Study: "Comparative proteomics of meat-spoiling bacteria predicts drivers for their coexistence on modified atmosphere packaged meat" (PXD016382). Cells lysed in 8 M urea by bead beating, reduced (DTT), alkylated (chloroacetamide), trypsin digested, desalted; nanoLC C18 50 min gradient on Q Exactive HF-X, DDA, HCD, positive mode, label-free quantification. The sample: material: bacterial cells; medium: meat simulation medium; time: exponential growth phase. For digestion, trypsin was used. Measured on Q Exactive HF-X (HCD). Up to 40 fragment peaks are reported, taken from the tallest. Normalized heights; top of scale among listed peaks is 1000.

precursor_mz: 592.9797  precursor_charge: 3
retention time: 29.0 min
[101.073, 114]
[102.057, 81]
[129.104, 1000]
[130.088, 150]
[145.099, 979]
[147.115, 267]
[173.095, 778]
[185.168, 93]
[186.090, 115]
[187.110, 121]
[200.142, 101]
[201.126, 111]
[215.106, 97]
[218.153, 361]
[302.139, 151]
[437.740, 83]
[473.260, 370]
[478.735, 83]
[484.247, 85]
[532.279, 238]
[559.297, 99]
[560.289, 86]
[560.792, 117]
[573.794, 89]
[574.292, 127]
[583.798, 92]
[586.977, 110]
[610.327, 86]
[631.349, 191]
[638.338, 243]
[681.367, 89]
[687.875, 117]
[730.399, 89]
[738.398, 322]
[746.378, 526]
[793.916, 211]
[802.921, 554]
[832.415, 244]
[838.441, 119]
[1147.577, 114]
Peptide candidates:
1) TAETVKSDAKDVANEAK: confident
Modifications: none; Molecular formula: C73H125N21O30; Monoisotopic mass: 1775.8901 Da; Precursor error: +15.3 ppm; Matched intensity: 91%; Bonds covered: 13 of 16; Neutral mass: 1775.917 Da; Residues the ladder does not order: S7-D8, A13-E15
Fragment matches:
[101.073, 114] "unassigned"
[102.057, 81] "immonium E"
[129.104, 1000] "y1-18"
[130.088, 150] "y1-17"
[145.099, 979] "a2"
[147.115, 267] "y1"
[173.095, 778] "b2"
[185.168, 93] "unassigned"
[186.090, 115] "int(AN)"
[187.110, 121] "int(DV-28)"
[200.142, 101] "y2-18"
[201.126, 111] "y2-17"
[215.106, 97] "int(DV)"
[218.153, 361] "y2"
[302.139, 151] "b3"
[437.740, 83] "y8(2+)"
[473.260, 370] "y9(2+)"
[478.735, 83] "unassigned"
[484.247, 85] "b5-18"
[532.279, 238] "y5"
[559.297, 99] "y16(3+)"
[560.289, 86] "unassigned"
[560.792, 117] "unassigned"
[573.794, 89] "b11(2+)"
[574.292, 127] "y11(2+)"
[583.798, 92] "unassigned"
[586.977, 110] "p-18(3+)"
[610.327, 86] "unassigned"
[631.349, 191] "y6"
[638.338, 243] "y12(2+)"
[681.367, 89] "unassigned"
[687.875, 117] "y13(2+)"
[730.399, 89] "unassigned"
[738.398, 322] "y14(2+)"
[746.378, 526] "y7"
[793.916, 211] "y15-18(2+)"
[802.921, 554] "y15(2+)"
[832.415, 244] "b8"
[838.441, 119] "y16(2+)"
[1147.577, 114] "y11"